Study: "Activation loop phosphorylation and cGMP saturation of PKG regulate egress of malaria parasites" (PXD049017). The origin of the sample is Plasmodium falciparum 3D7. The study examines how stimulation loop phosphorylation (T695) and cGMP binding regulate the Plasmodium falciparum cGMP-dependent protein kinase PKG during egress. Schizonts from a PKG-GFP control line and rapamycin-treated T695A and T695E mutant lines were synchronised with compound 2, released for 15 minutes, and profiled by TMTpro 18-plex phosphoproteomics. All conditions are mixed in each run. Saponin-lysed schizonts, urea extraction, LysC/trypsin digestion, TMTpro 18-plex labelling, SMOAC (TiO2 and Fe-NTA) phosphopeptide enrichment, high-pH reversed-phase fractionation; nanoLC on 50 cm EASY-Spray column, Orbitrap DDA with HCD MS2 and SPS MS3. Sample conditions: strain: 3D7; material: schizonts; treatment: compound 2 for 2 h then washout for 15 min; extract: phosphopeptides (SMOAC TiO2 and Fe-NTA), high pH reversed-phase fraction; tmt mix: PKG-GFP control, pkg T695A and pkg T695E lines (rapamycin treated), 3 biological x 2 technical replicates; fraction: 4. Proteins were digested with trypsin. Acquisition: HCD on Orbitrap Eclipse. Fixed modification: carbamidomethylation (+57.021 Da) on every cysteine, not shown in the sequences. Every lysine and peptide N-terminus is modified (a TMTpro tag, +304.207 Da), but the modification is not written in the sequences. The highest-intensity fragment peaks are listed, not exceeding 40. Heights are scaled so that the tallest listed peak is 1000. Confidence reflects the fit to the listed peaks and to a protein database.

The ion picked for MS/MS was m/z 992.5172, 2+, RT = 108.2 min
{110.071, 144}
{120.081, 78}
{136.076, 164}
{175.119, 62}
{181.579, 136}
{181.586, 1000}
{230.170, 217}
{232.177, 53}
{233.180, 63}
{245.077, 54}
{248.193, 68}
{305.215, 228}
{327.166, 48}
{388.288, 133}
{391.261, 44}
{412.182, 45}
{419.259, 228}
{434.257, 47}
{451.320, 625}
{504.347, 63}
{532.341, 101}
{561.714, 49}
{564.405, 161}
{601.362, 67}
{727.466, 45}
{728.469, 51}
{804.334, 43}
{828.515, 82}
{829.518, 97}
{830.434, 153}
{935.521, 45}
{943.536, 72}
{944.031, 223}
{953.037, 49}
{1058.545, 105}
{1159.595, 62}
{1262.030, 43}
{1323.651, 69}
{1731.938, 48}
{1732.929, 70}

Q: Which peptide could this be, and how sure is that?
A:
  NIS[+79.9663]NDIDTYIK [firm, 99%]

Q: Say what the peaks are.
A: 451.320 (y1), 305.215 (tag ion), 419.259 (b1), 136.076 (imm(Y)), 564.405 (y2), 830.434 (b5-H3PO4), 1058.545 (b7-H3PO4), 532.341 (b2), 828.515 (y4), 943.536 (y5), 601.362 (b3-H3PO4), 504.347 (a2), 1159.595 (b8-H3PO4), 727.466 (y3), 391.261 (a1)

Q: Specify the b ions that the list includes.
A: b1 and b2.

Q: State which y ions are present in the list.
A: y1, y2, y3, y4 and y5.

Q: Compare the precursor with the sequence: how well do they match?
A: The expected m/z is 992.5178, making the error -0.6 ppm.

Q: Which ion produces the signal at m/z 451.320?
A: m/z 451.320 is labelled y1, which refers to the last residue (K), charge 1+.